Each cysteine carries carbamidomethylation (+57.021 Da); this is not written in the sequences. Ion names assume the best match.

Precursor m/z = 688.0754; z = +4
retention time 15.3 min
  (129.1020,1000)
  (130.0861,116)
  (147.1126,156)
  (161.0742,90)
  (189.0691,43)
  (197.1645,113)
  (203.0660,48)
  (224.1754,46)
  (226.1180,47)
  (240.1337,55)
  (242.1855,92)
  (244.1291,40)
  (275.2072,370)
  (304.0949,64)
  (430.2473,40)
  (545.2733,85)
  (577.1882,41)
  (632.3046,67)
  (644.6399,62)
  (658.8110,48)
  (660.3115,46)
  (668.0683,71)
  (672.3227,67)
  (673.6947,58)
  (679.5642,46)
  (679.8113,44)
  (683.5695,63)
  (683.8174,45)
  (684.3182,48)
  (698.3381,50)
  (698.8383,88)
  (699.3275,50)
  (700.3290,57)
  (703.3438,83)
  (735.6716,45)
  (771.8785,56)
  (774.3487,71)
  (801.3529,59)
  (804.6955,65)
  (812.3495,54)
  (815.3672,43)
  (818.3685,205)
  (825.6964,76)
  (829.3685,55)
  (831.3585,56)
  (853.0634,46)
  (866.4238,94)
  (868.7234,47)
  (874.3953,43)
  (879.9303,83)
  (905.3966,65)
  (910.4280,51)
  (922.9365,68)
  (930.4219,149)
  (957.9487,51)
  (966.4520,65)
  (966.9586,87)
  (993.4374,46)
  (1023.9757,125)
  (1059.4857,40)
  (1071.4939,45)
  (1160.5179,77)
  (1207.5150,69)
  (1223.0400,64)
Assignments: y1-H2O = 129.1020 | y1-NH3 = 130.0861 | y1 = 147.1126 | GM-CO internal = 161.0742 | GM internal = 189.0691 | DS internal = 203.0660 | b2-H2O = 224.1754 | b2 = 242.1855 | DK internal = 244.1291 | y2 = 275.2072 | GMD internal = 304.0949 | b4 = 430.2473 | b5 = 545.2733 | b6 = 632.3046 | y16(3+) = 644.6399 | precursor-H2O(4+) = 683.5695 | precursor-NH3(4+) = 683.8174 | y11-NH3(2+) = 699.3275 | y5 = 700.3290 | b7 = 703.3438 | y19(3+) = 735.6716 | y12(2+) = 771.8785 | y6-NH3 = 812.3495 | b8 = 818.3685 | b22(3+) = 825.6964 | y6 = 829.3685 | y7-CH4SO = 866.4238 | y23(3+) = 874.3953 | b9 = 905.3966 | b17(2+) = 910.4280 | y15(2+) = 922.9365 | y7 = 930.4219 | y16-NH3(2+) = 957.9487 | y16(2+) = 966.4520 | y16(2+)+i = 966.9586 | y17(2+) = 1023.9757 | y18(2+) = 1059.4857 | y20(2+) = 1160.5179 | b12 = 1207.5150
ID: KLGMDSADSSSQKQNNKTEM[Oxidation]YDKK
Conf.: almost certain
Modified residues: oxidation on M20; Backbone bonds with an ion: 14 of 23

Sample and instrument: Sample from Homo sapiens. Enzyme used for proteolysis: trypsin. The spectra were recorded with HCD fragmentation.